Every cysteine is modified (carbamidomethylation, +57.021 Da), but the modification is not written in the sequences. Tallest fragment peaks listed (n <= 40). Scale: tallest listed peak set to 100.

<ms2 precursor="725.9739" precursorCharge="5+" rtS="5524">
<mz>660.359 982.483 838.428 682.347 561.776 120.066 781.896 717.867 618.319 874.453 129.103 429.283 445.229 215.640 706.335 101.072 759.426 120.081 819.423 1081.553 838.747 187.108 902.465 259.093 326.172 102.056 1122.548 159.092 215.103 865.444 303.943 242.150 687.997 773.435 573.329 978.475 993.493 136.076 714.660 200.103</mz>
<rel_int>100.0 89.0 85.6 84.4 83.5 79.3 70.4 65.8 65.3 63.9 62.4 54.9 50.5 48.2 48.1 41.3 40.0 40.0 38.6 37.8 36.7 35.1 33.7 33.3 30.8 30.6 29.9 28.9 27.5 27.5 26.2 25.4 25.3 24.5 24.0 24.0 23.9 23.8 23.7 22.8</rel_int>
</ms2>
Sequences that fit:
#1 KLHDEEIQELQAQIQEQHVQIDVDVSKPDLT (99%)
Modifications: none | Monoisotopic mass: 3624.8271 Da | Explained intensity: 60% | Bonds covered: 14 of 30 | Cleavage: one end was not made by the enzyme | Order not shown by the fragments: K1-I7, I14-Q15, E16-V23, P28-L30
Ion assignments: 660.36: y6; 682.35: b11^2; 561.78: b9^2; 120.07: y1; 781.90: b13^2; 717.87: b12^2; 618.32: b10^2; 874.45: y8; 445.23: y4; 101.07: imm(Q); 759.43: y7; 187.11: int(VS); 902.47: b15^2; 259.09: int(EE); 326.17: int(PDL); 102.06: y1-H2O; 1122.55: b9; 215.10: int(DV); 865.44: b7; 242.15: int(IQ); 573.33: y5; 993.49: b8; 200.10: int(QA)

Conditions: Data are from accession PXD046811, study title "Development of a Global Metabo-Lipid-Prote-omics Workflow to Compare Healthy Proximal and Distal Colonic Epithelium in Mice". Source species: Mus musculus. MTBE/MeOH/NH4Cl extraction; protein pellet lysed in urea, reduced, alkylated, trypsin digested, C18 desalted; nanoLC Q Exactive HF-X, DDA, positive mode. Conditions of this sample: genotype: wild type; health: healthy. Protease for the digest: trypsin. The measurements used Q Exactive HF-X as the mass spectrometer and HCD for fragmentation.